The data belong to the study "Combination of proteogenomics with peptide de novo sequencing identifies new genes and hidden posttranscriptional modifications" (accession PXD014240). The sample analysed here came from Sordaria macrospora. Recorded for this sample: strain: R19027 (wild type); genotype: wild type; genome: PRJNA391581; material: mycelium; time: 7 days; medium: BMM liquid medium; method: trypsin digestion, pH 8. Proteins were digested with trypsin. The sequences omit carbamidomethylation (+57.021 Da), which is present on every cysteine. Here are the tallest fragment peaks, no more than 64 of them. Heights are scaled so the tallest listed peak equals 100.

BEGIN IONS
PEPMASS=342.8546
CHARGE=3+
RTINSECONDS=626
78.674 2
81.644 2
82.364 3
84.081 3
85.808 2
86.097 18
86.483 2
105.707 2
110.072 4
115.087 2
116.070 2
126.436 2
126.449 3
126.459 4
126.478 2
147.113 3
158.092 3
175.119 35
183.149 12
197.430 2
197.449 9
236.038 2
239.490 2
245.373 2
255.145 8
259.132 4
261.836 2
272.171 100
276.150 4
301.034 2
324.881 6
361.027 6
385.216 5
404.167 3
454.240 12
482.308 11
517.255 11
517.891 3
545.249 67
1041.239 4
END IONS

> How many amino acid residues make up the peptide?
Its length is 8 residues.

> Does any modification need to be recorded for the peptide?
Modifications to report: none.

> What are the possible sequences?
IRDCPIPR
Confidence: 98%

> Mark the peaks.
272.171 y2; 545.249 b4; 175.119 y1; 86.097 immonium L/I; 482.308 y4; 517.255 a4; 255.145 y2-NH3; 385.216 b3; 158.092 y1-NH3